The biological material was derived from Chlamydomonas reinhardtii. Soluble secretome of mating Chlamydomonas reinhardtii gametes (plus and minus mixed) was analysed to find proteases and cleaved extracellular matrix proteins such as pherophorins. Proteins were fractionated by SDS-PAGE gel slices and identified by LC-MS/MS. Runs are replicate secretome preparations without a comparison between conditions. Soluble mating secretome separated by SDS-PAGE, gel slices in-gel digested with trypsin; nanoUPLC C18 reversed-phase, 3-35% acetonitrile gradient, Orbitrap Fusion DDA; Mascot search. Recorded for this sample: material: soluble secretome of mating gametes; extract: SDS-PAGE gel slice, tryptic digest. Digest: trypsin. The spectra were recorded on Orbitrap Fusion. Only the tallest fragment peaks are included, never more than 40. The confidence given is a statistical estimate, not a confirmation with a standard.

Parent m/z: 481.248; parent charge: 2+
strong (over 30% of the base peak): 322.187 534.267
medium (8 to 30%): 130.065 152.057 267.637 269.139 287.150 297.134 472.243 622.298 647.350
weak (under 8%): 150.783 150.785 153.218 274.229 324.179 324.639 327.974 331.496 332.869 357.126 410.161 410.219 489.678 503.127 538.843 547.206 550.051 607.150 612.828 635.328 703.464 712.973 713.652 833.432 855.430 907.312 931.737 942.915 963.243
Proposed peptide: QWLPDFR
Estimated probability: 99%
Other contenders: n/a
Chemical formula: C46H64N12O11
Calculated monoisotopic mass: 960.4818 Da
Intensity explained: 59%
Taxon: Chlamydomonas reinhardtii
Measured neutral mass: 960.481 Da
Fragment ions: y4++ 267.637; a2 287.150; b2-H2O 297.134; y2 322.187; y5++ 324.179; b3-H2O 410.219; precursor-H2O++ 472.243; y4 534.267; b5-H2O 622.298; y5 647.350; y6 833.432